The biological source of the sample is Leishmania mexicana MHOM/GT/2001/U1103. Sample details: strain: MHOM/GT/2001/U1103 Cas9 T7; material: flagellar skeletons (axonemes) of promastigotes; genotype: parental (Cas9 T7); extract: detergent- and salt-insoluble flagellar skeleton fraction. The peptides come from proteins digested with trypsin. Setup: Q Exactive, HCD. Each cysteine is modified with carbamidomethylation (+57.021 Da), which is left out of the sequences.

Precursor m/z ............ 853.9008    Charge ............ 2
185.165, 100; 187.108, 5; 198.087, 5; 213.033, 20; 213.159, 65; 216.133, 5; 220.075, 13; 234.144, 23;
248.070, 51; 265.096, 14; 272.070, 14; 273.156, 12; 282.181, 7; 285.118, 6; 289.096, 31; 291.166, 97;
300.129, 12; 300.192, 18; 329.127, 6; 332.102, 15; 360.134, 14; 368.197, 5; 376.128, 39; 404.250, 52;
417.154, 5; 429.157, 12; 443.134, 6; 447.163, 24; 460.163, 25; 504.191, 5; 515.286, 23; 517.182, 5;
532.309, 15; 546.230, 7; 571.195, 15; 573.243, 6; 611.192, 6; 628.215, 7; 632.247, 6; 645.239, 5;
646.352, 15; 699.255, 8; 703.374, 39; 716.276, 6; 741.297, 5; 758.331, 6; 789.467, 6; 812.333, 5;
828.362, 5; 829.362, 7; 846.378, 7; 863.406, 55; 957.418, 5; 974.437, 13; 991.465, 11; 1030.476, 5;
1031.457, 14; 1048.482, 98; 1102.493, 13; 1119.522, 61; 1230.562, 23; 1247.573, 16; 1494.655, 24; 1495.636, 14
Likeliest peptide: IVSCQAGQCGNQIGSK [firm]
Formula: C67H115N23O25S2 | Calculated monoisotopic mass: 1705.7876 Da | Precursor mass error: -0.3 ppm | Bond coverage: 13 of 15 | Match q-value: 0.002 | Precursor neutral mass: 1705.787 Da | Cleavage: one end was not made by the enzyme
What each peak is:
185.165, 100 (a2); 187.108, 5 (internal VS); 198.087, 5 (n/a); 213.033, 20 (n/a); 213.159, 65 (b2); 216.133, 5 (y2-H2O); 220.075, 13 (internal SC-CO); 234.144, 23 (y2);
248.070, 51 (internal SC); 265.096, 14 (n/a); 272.070, 14 (n/a); 273.156, 12 (y3-H2O); 282.181, 7 (b3-H2O); 285.118, 6 (n/a); 289.096, 31 (internal CQ); 291.166, 97 (y3);
300.129, 12 (internal GNQ); 300.192, 18 (b3); 329.127, 6 (n/a); 332.102, 15 (internal CGN); 360.134, 14 (internal CQA); 368.197, 5 (n/a); 376.128, 39 (internal SCQ); 404.250, 52 (y4);
417.154, 5 (internal CQAG); 429.157, 12 (n/a); 443.134, 6 (n/a); 447.163, 24 (internal SCQA); 460.163, 25 (internal QCGN); 504.191, 5 (n/a); 515.286, 23 (y5-NH3); 517.182, 5 (n/a);
532.309, 15 (y5); 546.230, 7 (n/a); 571.195, 15 (n/a); 573.243, 6 (n/a); 611.192, 6 (n/a); 628.215, 7 (n/a); 632.247, 6 (n/a); 645.239, 5 (n/a);
646.352, 15 (y6); 699.255, 8 (n/a); 703.374, 39 (y7); 716.276, 6 (n/a); 741.297, 5 (n/a); 758.331, 6 (n/a); 789.467, 6 (n/a); 812.333, 5 (n/a);
828.362, 5 (n/a); 829.362, 7 (n/a); 846.378, 7 (y8-NH3); 863.406, 55 (y8); 957.418, 5 (n/a); 974.437, 13 (y9-NH3); 991.465, 11 (y9); 1030.476, 5 (y10-H2O);
1031.457, 14 (y10-NH3); 1048.482, 98 (y10); 1102.493, 13 (y11-NH3); 1119.522, 61 (y11); 1230.562, 23 (y12-NH3); 1247.573, 16 (y12); 1494.655, 24 (y14); 1495.636, 14 (n/a)